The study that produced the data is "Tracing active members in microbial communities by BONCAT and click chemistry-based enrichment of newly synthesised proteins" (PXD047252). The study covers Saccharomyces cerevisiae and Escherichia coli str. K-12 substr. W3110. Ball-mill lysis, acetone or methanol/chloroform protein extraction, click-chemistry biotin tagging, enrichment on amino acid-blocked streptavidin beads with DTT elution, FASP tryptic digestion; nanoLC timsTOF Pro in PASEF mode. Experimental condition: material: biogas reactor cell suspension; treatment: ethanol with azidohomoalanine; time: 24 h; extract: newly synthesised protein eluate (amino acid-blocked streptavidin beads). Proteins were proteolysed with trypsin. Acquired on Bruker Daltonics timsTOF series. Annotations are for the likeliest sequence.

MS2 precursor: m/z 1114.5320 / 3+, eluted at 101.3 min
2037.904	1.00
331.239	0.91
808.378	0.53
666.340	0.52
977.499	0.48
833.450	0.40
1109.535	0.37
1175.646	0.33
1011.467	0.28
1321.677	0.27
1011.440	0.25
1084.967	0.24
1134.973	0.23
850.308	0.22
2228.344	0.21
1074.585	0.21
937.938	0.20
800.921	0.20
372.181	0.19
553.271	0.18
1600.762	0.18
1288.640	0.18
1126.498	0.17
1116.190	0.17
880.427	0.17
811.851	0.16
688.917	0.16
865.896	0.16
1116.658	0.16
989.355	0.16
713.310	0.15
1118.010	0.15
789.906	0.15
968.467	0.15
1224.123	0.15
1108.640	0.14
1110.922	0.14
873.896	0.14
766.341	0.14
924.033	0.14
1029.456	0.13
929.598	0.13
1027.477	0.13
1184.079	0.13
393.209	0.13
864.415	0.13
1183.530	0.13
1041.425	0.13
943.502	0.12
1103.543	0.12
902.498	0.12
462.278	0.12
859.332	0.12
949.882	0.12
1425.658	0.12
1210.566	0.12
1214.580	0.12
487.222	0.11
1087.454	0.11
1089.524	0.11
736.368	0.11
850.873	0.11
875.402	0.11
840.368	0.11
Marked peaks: 331.239 is y3 +ALK; 462.278 is y4 +M; 833.450 is y7 +EEL; 1074.585 is y9 +LQ; 1175.646 is y10 +T; 553.271 is b5; 666.340 is b6 +L; 1027.477 is b9 +TME; 873.896 is b15++; 937.938 is b16++ +Q; 2037.904 is b17 +Y; 943.502 is y8-H2O; 789.906 is y13-NH3++; 880.427 is b8-H2O; 372.181 is internal-EEL
Candidates, best first:
  [-17.0265]-QVLDNLTMEKSDLEM[+15.9949]QYETLQEELMALK | 0.50
  [-17.0265]-QVLDNLTM[+15.9949]EKSDLEMQYETLQEELMALK | 0.40
The site of the modification is ambiguous.
Protein match: Keratin, type I cytoskeletal 9 (KRT9, P35527) | Protein positions: 262-289 | Observed mass: 3340.574 Da